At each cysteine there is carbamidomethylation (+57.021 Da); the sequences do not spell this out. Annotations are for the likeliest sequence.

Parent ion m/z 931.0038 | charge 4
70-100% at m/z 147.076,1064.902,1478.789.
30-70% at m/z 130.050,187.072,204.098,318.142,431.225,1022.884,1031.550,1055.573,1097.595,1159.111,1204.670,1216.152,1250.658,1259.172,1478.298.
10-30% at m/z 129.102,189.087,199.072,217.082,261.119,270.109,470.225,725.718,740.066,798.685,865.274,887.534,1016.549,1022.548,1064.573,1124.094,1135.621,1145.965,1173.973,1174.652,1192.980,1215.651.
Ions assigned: 147.08 y1+ | 204.10 y2+ | 261.12 y3+ | 318.14 y4+ | 431.23 y5+ | 1204.67 y12+ | 217.08 b2+ | 725.72 b19+++ | 1159.11 b21++ | 1215.65 b22++ | 1259.17 b23++ | 1478.30 b27++ | 1031.55 b28+++ | 1064.57 b29+++ | 1097.60 b30+++ | 130.05 y1-NH3+ | 187.07 y2-NH3+ | 199.07 b2-H2O+ | 270.11 b3-H2O+ | 470.23 b5-H2O+ | 1250.66 b23-NH3++ | 189.09 a2+ | 1064.90 b29+++ isotope | 1216.15 b22++ isotope | 1478.79 b27++ isotope
Suggested sequence: DTASLELLKEYKTERPVNSAALSPILDHVVLGGGQ
Assignment confidence: 0.90
Also possible: none
PTMs: none | Calculated monoisotopic mass: 3719.9734 Da | Matched intensity: 77% | Backbone bonds with an ion: 13 of 34 | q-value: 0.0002 | From protein: Eukaryotic translation initiation factor 3 subunit I (LOC113494477, A0A7E5VK21) | Species: Trichoplusia ni

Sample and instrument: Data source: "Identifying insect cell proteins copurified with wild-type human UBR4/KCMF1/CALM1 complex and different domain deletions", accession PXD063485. Derived from Trichoplusia ni. The sample: strain: High Five cells; material: purified recombinant human UBR4/KCMF1/CALM1 complex with copurified insect proteins; extract: HisTrap affinity and size-exclusion purification. Enzymatic digestion was performed using Asp-N. Run on Orbitrap Exploris 480, fragmented with HCD.